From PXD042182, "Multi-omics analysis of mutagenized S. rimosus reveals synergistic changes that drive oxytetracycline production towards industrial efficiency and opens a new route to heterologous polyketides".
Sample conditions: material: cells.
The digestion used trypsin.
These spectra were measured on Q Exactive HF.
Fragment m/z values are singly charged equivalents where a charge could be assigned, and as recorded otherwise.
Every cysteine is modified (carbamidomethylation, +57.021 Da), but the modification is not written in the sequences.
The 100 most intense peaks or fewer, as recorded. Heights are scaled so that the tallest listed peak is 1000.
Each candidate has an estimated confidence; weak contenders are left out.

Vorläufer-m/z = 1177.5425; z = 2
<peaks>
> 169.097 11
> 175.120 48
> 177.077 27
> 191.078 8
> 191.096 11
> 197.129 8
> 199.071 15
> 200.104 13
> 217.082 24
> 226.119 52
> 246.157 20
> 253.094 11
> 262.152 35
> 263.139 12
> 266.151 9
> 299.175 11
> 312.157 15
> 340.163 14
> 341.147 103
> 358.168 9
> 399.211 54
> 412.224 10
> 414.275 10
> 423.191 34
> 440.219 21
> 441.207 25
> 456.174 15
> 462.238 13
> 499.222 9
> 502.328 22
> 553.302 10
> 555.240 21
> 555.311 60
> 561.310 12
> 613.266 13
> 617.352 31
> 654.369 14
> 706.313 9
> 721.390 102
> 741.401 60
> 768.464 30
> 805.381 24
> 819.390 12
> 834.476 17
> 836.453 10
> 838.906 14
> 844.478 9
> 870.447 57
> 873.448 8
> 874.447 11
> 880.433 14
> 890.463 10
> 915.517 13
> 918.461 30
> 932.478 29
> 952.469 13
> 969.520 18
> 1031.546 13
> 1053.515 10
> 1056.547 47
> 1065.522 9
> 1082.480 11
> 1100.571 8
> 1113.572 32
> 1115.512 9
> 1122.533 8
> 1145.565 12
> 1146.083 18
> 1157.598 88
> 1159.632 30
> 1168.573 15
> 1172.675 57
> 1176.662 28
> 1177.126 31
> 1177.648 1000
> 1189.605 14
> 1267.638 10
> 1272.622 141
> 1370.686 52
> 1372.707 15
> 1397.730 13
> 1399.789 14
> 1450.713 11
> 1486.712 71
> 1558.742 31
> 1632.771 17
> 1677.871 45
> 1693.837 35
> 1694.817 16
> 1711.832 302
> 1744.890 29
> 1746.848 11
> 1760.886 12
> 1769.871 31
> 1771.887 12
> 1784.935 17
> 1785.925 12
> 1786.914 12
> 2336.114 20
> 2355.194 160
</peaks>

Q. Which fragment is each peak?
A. 175.120 -> y1 +R | 262.152 -> y2 +S | 399.211 -> y3 +H | 654.369 -> y6 +VGV | 741.401 -> y7 +S | 870.447 -> y8 +E | 969.520 -> y9 +V | 1056.547 -> y10 +S | 1157.598 -> y11 +T | 1272.622 -> y12 +D | 1486.712 -> y14 +DV | 1711.832 -> y16 +PQ | 312.157 -> b3 +[-17.0265]-QLS | 1693.837 -> y16-H2O | 1694.817 -> y16-NH3 | 423.191 -> b4-H2O | 197.129 -> a2 | 341.147 -> int(DPQ) | 440.219 -> int(PQDV) | 456.174 -> int(DPQD) | 555.240 -> int(PQDVD)

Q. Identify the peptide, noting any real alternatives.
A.
  [-17.0265]-QLSESDPQDVDTSVESVGVHSR [high, 99%]

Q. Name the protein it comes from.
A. histidine kinase (SRIMR7_11475, A0ABY3YXP7), residues 437 to 458.